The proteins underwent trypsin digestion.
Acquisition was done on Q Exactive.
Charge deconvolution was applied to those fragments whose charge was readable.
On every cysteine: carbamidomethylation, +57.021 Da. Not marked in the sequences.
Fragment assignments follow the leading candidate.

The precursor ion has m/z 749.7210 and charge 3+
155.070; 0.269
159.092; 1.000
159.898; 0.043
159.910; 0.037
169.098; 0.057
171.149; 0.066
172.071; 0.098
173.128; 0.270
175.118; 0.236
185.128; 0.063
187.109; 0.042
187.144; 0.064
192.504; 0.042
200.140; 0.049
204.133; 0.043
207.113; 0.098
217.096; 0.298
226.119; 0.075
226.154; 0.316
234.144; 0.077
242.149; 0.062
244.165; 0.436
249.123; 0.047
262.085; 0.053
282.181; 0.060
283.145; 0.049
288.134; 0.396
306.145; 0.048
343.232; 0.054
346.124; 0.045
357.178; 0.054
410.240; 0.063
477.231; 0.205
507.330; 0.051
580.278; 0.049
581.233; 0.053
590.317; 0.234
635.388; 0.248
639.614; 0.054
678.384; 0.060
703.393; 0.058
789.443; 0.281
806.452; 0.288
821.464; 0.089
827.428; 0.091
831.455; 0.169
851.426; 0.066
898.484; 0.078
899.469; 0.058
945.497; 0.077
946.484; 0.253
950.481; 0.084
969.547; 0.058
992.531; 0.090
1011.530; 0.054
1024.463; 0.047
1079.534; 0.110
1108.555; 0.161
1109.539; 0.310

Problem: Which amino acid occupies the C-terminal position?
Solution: Residue: lysine (K).

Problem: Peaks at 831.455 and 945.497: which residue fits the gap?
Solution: Gap: 114.042 | Match: asparagine (N) | Residue mass: 114.043

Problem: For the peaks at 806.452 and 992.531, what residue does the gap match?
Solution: Gap of 186.079 observed, consistent with residue mass 186.079 for tryptophan (W).

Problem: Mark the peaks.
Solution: 234.14 is y2, 477.23 is y4, 590.32 is y5, 703.39 is y6, 831.46 is y8, 945.50 is y9, 1108.56 is y10, 172.07 is b2, 678.38 is b7, 806.45 is b8, 992.53 is b9, 242.15 is internal GAI, 282.18 is internal PAL, 357.18 is internal LNE, 410.24 is internal PALQ, 507.33 is internal PKPAL, 635.39 is internal PKPALQ, 159.09 is immonium W

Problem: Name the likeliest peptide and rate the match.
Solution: GNPKPALQWFYNGAILNESK - almost certain, 99%

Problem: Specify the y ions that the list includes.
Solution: y2, y4, y5, y6, y8, y9 and y10.

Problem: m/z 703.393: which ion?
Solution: The peak at m/z 703.393 is y6: the last 6 residues (ILNESK), charge 1+.

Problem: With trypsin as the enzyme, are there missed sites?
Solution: No missed sites.